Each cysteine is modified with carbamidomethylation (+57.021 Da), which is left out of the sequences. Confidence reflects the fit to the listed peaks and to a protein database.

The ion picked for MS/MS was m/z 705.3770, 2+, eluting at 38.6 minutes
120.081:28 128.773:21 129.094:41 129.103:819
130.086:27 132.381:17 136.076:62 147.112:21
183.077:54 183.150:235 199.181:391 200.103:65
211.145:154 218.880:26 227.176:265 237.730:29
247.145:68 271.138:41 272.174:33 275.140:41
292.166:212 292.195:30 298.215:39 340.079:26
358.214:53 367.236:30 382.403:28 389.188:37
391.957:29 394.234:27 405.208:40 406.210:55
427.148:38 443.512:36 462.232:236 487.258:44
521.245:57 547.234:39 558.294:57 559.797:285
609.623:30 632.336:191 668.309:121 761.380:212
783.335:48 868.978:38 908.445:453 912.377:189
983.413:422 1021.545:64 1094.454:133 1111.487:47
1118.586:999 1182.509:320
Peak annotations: {"1118.586": "y12", "129.103": "y1-18", "908.445": "y10", "559.797": "y12^2", "462.232": "y6", "183.150": "int(PL-28)", "292.166": "b2", "761.380": "y9", "632.336": "y8", "211.145": "int(PL)", "136.076": "Y immonium", "558.294": "int(PLFEA)", "358.214": "int(PLF)", "487.258": "int(PLFE)", "275.140": "b2-17", "405.208": "y5", "120.081": "F immonium", "130.086": "y1-17", "147.112": "y1"}
Possible identities:
  YKPLFEAVGGSGGK (confidence 99%)
PTMs: none | Chemical formula: C65H100N16O19 | Calculated mass: 1408.7351 Da | Explained intensity: 59% | Protein match: V-type proton ATPase subunit d 2 (ATP6V0D2, Q8N8Y2) | Position in protein: 274-287 | Taxon: Homo sapiens | Order not shown by the fragments: Y1-K2, P3-L4, A7-V8, G10-G13

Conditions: The origin of the sample is Homo sapiens. The peptide ions were fragmented by HCD.